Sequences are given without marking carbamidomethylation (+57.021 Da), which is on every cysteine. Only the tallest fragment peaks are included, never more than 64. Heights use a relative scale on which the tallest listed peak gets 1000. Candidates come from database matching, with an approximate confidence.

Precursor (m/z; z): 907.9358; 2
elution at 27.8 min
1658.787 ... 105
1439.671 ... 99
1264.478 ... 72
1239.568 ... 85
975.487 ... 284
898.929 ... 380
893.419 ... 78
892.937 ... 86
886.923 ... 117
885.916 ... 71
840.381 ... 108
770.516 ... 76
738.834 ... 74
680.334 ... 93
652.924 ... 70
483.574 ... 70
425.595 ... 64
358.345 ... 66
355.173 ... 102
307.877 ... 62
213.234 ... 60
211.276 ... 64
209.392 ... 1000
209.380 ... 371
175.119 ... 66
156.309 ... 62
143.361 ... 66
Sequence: [-17.0265]-QSRPSTAEAAEQISSNR
Reliability: high, 90%
Next best: none close
Mods: cyclisation to pyroglutamate on the N-terminus; Chemical formula: C72H119N25O30; Monoisotopic mass: 1813.8555 Da; Error: +0.9 ppm; Share of listed intensity explained: 31%; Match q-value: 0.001; From protein: Carboxysome assembly protein CcmN (ccmN, P72757); Location: 174-190; Organism: Synechocystis sp.; Observed mass: 1813.857 Da
Peak labels:
* 175.12 = y1+ +R
* 975.49 = y9+
* 355.17 = b3+ +[-17.0265]-QSR
* 840.38 = b8+
* 1239.57 = b12+
* 1439.67 = b14+ +IS
* 893.42 = b9-H2O+
* 898.93 = precursor-H2O++

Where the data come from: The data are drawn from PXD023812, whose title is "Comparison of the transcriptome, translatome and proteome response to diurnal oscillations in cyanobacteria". Biological source: Synechocystis sp. PCC 6803 substr. GT-I. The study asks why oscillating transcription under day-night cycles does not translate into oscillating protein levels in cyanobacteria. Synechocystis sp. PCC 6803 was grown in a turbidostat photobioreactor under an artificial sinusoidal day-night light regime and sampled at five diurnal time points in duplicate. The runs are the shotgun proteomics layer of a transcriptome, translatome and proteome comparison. Sample conditions: strain: PCC 6803 substrain GT-I; material: cells; medium: BG-11; setting: turbidostat photobioreactor, artificial day-night light regime, 7% CO2. The digest was prepared with trypsin. Fragmentation by HCD; spectra measured on Q Exactive HF.